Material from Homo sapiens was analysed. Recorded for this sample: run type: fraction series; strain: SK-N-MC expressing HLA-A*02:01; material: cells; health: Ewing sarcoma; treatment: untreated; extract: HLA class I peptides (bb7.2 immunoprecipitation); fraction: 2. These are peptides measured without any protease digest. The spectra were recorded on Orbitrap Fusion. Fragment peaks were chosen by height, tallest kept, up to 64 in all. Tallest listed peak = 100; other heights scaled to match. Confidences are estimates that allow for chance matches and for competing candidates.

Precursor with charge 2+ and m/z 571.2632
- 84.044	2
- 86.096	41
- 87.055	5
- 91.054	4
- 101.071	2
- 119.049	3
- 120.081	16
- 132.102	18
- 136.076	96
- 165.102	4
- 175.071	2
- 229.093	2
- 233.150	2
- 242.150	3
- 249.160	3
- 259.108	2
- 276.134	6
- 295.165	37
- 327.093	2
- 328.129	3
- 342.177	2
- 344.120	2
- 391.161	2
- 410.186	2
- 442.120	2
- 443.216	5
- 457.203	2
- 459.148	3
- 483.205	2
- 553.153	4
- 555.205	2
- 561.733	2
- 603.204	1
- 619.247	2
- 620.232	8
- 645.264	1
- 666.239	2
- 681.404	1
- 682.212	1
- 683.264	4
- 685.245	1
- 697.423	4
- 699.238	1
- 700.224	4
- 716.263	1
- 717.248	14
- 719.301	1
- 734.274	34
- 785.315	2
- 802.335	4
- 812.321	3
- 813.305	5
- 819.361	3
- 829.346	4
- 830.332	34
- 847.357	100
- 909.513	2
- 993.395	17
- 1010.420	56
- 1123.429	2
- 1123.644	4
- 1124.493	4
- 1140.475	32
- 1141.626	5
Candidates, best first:
1. FQDDNNLYL, 0.99
PTMs: none
Molecular formula: C51H72N12O18
Monoisotopic mass: 1140.5088 Da
Intensity explained: 80%
Bond coverage: 6 of 8
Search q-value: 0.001
Protein: Serine/threonine-protein kinase MRCK alpha (CDC42BPA, Q5VT25)
Taxon: Homo sapiens
Interpreted peaks:
* 847.36 = b(7)
* 136.08 = imm(Y)
* 1010.42 = b(8)
* 86.10 = imm(L/I)
* 295.17 = y(2)
* 830.33 = b(7)-NH3
* 734.27 = b(6)
* 132.10 = y(1)
* 993.40 = b(8)-NH3
* 120.08 = imm(F)
* 717.25 = b(6)-NH3
* 620.23 = b(5)
* 276.13 = b(2)
* 87.06 = imm(N)
* 829.35 = b(7)-H2O
* 459.15 = int DDNN
* 819.36 = a(7)
* 391.16 = b(3)
* 457.20 = int DNNL
* 229.09 = int NN
* 259.11 = b(2)-NH3
* 344.12 = int DNN
* 101.07 = imm(Q)
* 84.04 = imm(Q-NH3)
* 342.18 = int NNL
* 716.26 = b(6)-H2O
* 603.20 = b(5)-NH3